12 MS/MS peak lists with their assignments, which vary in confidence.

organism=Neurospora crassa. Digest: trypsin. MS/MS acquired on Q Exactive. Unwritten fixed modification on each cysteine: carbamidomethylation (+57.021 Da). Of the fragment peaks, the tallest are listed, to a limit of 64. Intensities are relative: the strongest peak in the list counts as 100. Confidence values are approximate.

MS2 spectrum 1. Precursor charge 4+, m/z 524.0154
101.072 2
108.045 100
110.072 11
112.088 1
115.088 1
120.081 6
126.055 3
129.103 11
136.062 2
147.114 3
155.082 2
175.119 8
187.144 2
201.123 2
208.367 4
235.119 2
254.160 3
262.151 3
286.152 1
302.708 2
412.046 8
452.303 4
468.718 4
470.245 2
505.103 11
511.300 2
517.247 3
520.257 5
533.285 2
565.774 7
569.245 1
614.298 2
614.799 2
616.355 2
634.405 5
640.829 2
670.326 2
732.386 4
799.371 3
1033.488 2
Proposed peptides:
  RPS(+79.97)GGRFPSDLQVNAQKR | 0.50
  RPSGGRFPS(+79.97)DLQVNAQKR | 0.40
Localization is not certain.
Labelled peaks (first sequence):
Imm-Q: 101.072
Imm-R-17: 112.088
Imm-F: 120.081
y(1): 175.119
b(2): 254.160
b(10)-98^2: 520.257
b(10)^2: 569.245
y(5): 616.355
b(12)-98^2: 640.829

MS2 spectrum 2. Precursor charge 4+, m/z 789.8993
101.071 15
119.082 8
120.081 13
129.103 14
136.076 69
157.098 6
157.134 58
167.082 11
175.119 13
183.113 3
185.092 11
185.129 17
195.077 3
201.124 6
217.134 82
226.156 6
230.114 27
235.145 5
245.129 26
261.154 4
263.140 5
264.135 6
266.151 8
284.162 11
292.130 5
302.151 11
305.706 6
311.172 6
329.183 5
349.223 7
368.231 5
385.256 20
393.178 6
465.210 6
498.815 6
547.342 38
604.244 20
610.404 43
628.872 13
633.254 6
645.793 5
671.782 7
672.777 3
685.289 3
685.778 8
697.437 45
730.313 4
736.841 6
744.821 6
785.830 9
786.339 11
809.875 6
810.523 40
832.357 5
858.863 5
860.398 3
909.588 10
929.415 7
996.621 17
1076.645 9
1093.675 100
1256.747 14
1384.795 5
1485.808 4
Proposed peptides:
  ALPFGSEDARS(+79.97)PTYVTQYPSVLSPKPLR | 0.40
  ALPFGSEDARSPTY(+79.97)VTQYPSVLSPKPLR | 0.20
  ALPFGS(+79.97)EDARSPTYVTQYPSVLSPKPLR | 0.20
  ALPFGSEDARSPT(+79.97)YVTQYPSVLSPKPLR | 0.10
Localization is not certain.
Labelled peaks (first sequence):
Imm-Q: 101.071
Imm-F: 120.081
Imm-Y: 136.076
internal PS-28: 157.098
a(2): 157.134
internal PS-18: 167.082
y(1): 175.119
internal VT-18: 183.113
internal PS: 185.092
b(2): 185.129
internal VT: 201.124
internal PF-28: 217.134
internal PK: 226.156
internal TQ: 230.114
internal YV-28: 235.145
internal PF: 245.129
internal YV: 263.140
internal QY-28: 264.135
internal PSV-18: 266.151
internal PSV: 284.162
internal QY: 292.130
internal PFG: 302.151
y(5)^2: 305.706
internal VTQ-18: 311.172
internal VTQ: 329.183
y(6)^2: 349.223
y(3)-17: 368.231
y(3): 385.256
internal TQY: 393.178
y(9)^2: 498.815
y(10)^2: 547.342
y(5): 610.404
y(11)^2: 628.872
internal PFGSED: 633.254
y(6): 697.437
y(7): 810.523
y(8): 909.588
y(9): 996.621
y(10)-17: 1076.645
y(10): 1093.675
y(11): 1256.747
y(12): 1384.795

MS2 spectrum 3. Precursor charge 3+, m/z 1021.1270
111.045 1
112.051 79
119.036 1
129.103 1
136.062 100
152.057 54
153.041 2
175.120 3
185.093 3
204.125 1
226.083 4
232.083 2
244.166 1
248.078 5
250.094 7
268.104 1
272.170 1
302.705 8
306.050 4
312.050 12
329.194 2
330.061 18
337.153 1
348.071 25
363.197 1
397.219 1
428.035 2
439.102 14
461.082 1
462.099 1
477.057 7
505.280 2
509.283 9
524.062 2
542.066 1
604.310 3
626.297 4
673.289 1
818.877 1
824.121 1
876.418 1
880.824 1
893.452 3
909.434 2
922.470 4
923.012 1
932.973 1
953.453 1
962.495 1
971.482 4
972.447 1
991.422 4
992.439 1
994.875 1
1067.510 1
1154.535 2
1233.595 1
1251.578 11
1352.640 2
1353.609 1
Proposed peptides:
  ATRPT(+79.97)PTADPSSTTSSATPSGTSSTEAASTR | 0.80
  ATRPTPT(+79.97)ADPSSTTSSATPSGTSSTEAASTR | 0.05
Localization is not certain.
Labelled peaks (first sequence):
y(1): 175.120
b(3): 329.194
y(3): 363.197
y(5): 505.280
b(5)-98: 509.283
y(13)^2: 626.297
b(13)-18^2: 673.289
b(8): 876.418
b(9)-98: 893.452
y(9): 909.434
b(9): 991.422
y(11): 1067.510
y(12): 1154.535
y(13)-18: 1233.595
y(13): 1251.578
y(14): 1352.640

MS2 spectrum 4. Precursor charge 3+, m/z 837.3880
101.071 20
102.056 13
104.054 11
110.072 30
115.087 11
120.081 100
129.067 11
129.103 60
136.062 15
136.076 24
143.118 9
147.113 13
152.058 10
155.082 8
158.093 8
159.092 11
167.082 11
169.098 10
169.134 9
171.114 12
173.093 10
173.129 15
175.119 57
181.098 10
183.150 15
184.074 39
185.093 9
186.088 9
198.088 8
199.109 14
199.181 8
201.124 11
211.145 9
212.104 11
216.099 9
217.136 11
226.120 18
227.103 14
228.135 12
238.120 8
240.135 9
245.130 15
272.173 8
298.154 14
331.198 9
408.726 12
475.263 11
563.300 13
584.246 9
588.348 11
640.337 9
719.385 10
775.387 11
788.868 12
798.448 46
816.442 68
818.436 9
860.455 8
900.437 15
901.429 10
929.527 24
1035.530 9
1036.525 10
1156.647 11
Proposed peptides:
  GADRDS(+79.97)PDFAGGGAGGILPMITAQR | 0.90
Labelled peaks:
a(2): 101.071
Imm-M: 104.054
Imm-F: 120.081
b(2): 129.067
y(1)-17: 158.093
y(1): 175.119
internal AGG: 186.088
a(3): 216.099
internal GGI: 228.135
y(7)^2: 408.726
y(4): 475.263
b(6)-98: 584.246
y(5): 588.348
y(6): 719.385
y(7): 816.442
y(8): 929.527
y(11): 1156.647

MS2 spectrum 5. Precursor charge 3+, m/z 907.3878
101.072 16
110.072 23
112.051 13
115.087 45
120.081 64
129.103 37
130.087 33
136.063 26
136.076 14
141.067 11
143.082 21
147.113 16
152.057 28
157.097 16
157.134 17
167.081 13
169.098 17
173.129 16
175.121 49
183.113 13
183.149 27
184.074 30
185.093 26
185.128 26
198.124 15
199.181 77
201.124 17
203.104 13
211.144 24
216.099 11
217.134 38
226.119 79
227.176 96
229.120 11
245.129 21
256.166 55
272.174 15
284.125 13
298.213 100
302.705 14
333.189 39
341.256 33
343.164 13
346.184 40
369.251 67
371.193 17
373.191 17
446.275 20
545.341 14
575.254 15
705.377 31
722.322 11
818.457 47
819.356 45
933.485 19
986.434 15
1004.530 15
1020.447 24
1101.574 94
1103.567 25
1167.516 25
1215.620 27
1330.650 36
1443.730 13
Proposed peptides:
  TTSS(+79.97)GSFHAGAPFPQFNSPFNDNGR | 0.30
  TTS(+79.97)SGSFHAGAPFPQFNSPFNDNGR | 0.30
  TTSSGS(+79.97)FHAGAPFPQFNSPFNDNGR | 0.20
  T(+79.97)TSSGSFHAGAPFPQFNSPFNDNGR | 0.05
Localization is not certain.
Labelled peaks (first sequence):
Imm-Q: 101.072
Imm-H: 110.072
Imm-F: 120.081
y(1): 175.121
b(2)-18: 185.093
b(2): 203.104
y(3): 346.184
y(5): 575.254
y(6): 722.322
b(11)-98: 986.434
y(9): 1020.447
y(10): 1167.516

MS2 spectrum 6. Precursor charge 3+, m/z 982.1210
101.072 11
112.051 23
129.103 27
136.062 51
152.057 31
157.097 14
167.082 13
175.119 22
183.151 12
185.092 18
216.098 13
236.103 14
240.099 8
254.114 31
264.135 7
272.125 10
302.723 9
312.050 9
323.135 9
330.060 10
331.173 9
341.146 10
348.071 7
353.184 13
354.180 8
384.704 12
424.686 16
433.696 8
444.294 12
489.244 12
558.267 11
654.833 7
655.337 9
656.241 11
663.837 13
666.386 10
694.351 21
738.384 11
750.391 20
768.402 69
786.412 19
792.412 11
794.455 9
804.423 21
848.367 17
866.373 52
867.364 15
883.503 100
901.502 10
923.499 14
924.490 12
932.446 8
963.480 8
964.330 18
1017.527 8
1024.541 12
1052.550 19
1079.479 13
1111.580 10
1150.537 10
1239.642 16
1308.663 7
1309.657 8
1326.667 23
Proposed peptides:
  KPLAQQQETSQSPSSVAGGVPLS(+79.97)GTSS(+79.97)R | 0.50
  KPLAQQQETSQSPSSVAGGVPLS(+79.97)GTS(+79.97)SR | 0.40
  KPLAQQQETSQSPSSVAGGVPLS(+79.97)GT(+79.97)SSR | 0.05
Localization is not certain.
Labelled peaks (first sequence):
Imm-Q: 101.072
y(1): 175.119
internal SPS-18: 254.114
internal SPS: 272.125
y(3)-98: 331.173
y(8)-98^2: 433.696
y(5)-98: 489.244
b(12)-18^2: 654.833
b(12)-18^2+i: 655.337
y(6)-98: 656.241
b(12)^2: 663.837
b(6): 666.386
b(7): 794.455
y(8)-98: 866.373
b(8): 923.499
b(9): 1024.541
y(11)-98: 1079.479
b(10): 1111.580
y(12)-98: 1150.537
b(11): 1239.642
b(12)-18: 1308.663
b(12)-17: 1309.657
b(12): 1326.667

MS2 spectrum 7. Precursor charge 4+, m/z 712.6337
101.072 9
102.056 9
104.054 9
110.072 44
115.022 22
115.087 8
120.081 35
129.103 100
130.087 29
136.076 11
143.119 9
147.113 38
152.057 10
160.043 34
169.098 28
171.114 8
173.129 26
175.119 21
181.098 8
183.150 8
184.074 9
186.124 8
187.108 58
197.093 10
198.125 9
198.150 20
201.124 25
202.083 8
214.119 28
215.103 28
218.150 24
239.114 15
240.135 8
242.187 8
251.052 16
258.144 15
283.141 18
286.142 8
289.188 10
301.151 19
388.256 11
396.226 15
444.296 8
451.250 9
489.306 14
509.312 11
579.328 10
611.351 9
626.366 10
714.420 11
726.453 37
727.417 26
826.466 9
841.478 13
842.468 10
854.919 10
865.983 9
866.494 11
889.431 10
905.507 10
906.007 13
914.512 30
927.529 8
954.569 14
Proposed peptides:
  VNSLKS(+79.97)PTLPPVREPPQTVTHTLQK | 0.80
  VNS(+79.97)LKSPTLPPVREPPQTVTHTLQK | 0.10
  VNSLKSPT(+79.97)LPPVREPPQTVTHTLQK | 0.10
Localization is not certain.
Labelled peaks (first sequence):
Imm-Q: 101.072
Imm-E: 102.056
Imm-H: 110.072
y(1)-18: 129.103
y(1)-17: 130.087
y(1): 147.113
a(2): 186.124
b(2)-17: 197.093
b(2): 214.119
y(2)-17: 258.144
b(3)-18: 283.141
b(3): 301.151
y(3): 388.256
b(4)-18: 396.226
y(4): 489.306
internal PPVRE: 579.328
b(6)-98: 611.351
y(5): 626.366
y(6): 727.417
y(15)^2: 865.983
y(16)-18^2: 905.507
y(16)-18^2+i: 906.007
y(16)^2: 914.512
y(8): 927.529

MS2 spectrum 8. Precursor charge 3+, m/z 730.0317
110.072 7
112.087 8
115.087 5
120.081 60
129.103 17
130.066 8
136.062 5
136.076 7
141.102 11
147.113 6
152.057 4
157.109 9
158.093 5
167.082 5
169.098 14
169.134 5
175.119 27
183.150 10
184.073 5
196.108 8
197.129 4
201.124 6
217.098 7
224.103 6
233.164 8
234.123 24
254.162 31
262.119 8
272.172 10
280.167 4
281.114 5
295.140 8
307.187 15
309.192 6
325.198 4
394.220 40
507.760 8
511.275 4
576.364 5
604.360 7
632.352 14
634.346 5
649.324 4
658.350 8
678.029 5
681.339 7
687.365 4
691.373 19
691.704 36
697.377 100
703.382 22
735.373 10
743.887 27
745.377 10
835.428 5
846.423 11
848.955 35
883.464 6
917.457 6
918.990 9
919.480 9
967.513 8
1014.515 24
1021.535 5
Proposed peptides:
  RPAS(+79.97)PLPPRDSVNSSAITSR | 0.90
Labelled peaks:
Imm-R-17: 112.087
internal PA-28: 141.102
y(1)-18: 157.109
y(1)-17: 158.093
internal PA: 169.098
y(1): 175.119
b(2): 254.162
b(3)-18: 307.187
b(3): 325.198
b(4)-98: 394.220
y(10)^2: 511.275
b(6)-98: 604.360
y(6): 634.346
precursor-98^3: 697.377
y(7)-18: 703.382
y(14)-17^2: 735.373
y(14)^2: 743.887
y(8): 835.428
y(16)^2: 848.955
y(17)-98^2: 883.464
y(9)-17: 917.457
y(18)-98^2: 918.990
y(19)-98^2: 967.513
y(10): 1021.535

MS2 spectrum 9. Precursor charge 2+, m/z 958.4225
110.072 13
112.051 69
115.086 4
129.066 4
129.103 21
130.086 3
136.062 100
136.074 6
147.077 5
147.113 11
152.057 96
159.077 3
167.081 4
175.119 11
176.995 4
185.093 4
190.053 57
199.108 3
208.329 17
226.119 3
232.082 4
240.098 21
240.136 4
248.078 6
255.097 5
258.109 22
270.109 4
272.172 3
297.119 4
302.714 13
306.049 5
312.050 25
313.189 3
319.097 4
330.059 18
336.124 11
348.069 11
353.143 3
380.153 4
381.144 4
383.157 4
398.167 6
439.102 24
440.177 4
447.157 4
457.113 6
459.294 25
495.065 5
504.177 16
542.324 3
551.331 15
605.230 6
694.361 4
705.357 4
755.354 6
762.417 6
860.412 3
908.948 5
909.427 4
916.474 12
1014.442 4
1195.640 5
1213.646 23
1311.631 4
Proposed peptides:
  (+42.01)-M(+15.99)EQGTPSITGSET(+79.97)PSKK | 0.80
  (+42.01)-M(+15.99)EQGTPSITGS(+79.97)ETPSKK | 0.10
Localization is not certain.
Labelled peaks (first sequence):
y(1)-18: 129.103
y(1)-17: 130.086
y(1): 147.113
b(1): 190.053
b(2)-64: 255.097
internal PSK: 313.189
b(2): 319.097
b(3)-64: 383.157
b(4)-64: 440.177
b(3): 447.157
y(4): 459.294
b(4): 504.177
y(5)-98: 542.324
b(5): 605.230
precursor-98^2: 909.427
y(9)-98: 916.474
y(9): 1014.442
y(12)-98: 1213.646
y(12): 1311.631

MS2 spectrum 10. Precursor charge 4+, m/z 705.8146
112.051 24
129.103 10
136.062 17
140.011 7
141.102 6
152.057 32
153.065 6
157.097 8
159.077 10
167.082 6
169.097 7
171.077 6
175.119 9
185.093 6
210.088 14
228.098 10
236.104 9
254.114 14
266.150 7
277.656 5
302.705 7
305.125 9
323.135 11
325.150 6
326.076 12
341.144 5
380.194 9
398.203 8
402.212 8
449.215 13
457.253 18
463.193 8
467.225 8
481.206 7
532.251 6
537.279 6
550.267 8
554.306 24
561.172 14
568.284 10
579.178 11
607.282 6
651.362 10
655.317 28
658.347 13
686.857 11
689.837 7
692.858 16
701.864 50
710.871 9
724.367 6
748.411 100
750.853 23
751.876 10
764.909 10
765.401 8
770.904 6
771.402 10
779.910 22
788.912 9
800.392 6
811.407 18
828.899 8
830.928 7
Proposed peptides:
  ASS(+79.97)PSSPPAGGSTGVSSARPSS(+79.97)PPPPGGAR | 0.50
  ASS(+79.97)PSSPPAGGSTGVSSARPS(+79.97)SPPPPGGAR | 0.15
  ASS(+79.97)PSSPPAGGSTGVSS(+79.97)ARPSSPPPPGGAR | 0.10
Localization is not certain.
Labelled peaks (first sequence):
internal GV-28: 129.103
internal PA-28: 141.102
internal GV: 157.097
b(2): 159.077
internal PS-18: 167.082
internal PA: 169.097
y(1): 175.119
internal PS: 185.093
b(3)-98: 228.098
internal PPA: 266.150
y(6)^2: 277.656
b(4)-98: 325.150
b(3): 326.076
internal PPAGG: 380.194
internal SSAR: 402.212
y(5): 457.253
internal PPAGGS: 467.225
y(6)-17: 537.279
y(6): 554.306
b(6)-18: 579.178
y(7): 651.362
y(14)-98^2: 658.347
y(15)-98^2: 701.864
y(8): 748.411
y(15)^2: 750.853
y(17)-98^2: 779.910
y(16)^2: 800.392
y(17)^2: 828.899

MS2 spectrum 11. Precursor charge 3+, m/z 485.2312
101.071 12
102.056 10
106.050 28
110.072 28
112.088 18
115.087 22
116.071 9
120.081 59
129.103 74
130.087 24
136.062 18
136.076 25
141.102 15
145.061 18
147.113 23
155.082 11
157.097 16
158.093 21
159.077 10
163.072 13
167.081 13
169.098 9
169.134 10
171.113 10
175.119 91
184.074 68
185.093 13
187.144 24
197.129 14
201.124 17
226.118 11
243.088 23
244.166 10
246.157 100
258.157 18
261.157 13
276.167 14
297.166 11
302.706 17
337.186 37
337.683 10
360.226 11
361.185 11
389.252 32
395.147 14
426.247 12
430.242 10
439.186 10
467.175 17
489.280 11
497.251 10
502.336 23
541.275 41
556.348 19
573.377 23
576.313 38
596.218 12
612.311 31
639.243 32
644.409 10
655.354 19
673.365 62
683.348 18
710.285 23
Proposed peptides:
  RTS(+79.97)VDAAPSKDAR | 0.90
  RT(+79.97)SVDAAPSKDAR | 0.05
Localization is not certain.
Labelled peaks (first sequence):
Imm-R-17: 112.088
y(1)-17: 158.093
y(1): 175.119
y(2): 246.157
b(2): 258.157
y(6)^2: 337.186
y(3): 361.185
b(4)-98: 426.247
y(4): 489.280
b(5)-98: 541.275
y(5): 576.313
b(6)-98: 612.311
y(6)-18: 655.354
y(6): 673.365
b(7)-98: 683.348
b(6): 710.285

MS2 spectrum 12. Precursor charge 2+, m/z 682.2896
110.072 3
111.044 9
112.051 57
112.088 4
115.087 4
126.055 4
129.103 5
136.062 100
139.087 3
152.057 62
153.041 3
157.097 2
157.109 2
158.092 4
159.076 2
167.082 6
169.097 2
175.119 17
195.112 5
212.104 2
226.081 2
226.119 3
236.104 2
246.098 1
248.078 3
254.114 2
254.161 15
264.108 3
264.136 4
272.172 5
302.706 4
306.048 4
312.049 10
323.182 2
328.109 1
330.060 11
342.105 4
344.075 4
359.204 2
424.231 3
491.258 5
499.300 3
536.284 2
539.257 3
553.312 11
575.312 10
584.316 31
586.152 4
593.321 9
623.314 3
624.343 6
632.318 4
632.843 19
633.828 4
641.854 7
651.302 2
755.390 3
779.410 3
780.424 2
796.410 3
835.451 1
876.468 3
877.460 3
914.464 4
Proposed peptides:
  GTDS(+79.97)PAMAPPPSR | 0.90
Labelled peaks:
Imm-R-17: 112.088
y(1)-18: 157.109
y(1)-17: 158.092
b(2): 159.076
y(1): 175.119
y(3): 359.204
y(5)-17: 536.284
y(5): 553.312
y(6): 624.343
y(7): 755.390